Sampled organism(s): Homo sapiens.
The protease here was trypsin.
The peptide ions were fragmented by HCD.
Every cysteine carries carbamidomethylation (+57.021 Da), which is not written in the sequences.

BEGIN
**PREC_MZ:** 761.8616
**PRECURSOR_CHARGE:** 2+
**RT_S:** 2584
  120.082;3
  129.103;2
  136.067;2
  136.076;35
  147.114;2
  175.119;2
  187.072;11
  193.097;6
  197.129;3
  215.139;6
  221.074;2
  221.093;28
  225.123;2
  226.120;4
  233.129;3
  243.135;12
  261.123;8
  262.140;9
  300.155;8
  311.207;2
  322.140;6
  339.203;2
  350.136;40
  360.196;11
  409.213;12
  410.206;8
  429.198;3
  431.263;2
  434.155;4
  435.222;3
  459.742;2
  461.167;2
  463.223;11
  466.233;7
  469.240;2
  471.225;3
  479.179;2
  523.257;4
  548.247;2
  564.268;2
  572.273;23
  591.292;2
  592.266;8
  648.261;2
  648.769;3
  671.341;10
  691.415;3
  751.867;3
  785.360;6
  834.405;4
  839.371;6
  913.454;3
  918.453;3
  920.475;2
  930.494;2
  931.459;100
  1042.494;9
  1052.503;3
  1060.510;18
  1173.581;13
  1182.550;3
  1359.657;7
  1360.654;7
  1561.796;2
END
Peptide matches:
- YGELEPYVYFN[+0.9840]K	99%
Calculated monoisotopic mass: 1521.7028 Da; Error: +3.9 ppm; Intensity explained: 84%; Bond coverage: 11 of 11; Source protein: Sideroflexin-2 (SFXN2, Q96NB2); Protein positions: 309-320; Protein's organism: Homo sapiens; Observed mass: 1521.709 Da; Stretches of unproven order: none
Annotated peaks: immonium F at 120.08 | y1-H2O at 129.10 | immonium Y at 136.08 | y1 at 147.11 | internal GE at 187.07 | a2 at 193.10 | internal EL-CO at 215.14 | b2 at 221.09 | internal EL-H2O at 225.12 | internal PY-CO at 233.13 | internal EL at 243.14 | internal PY at 261.12 | y2 at 262.14 | internal GEL at 300.16 | a3 at 322.14 | b3 at 350.14 | internal PYV at 360.20 | y3 at 409.21 | internal VYF at 410.21 | internal GELE at 429.20 | b4 at 463.22 | y7^2+ at 466.23 | internal PYVY at 523.26 | a5 at 564.27 | y4 at 572.27 | b5 at 592.27 | y5 at 671.34 | y6 at 834.41 | y7 at 931.46 | y8-H2O at 1042.49 | y8 at 1060.51 | y9 at 1173.58 | y11 at 1359.66 | y11 13C at 1360.65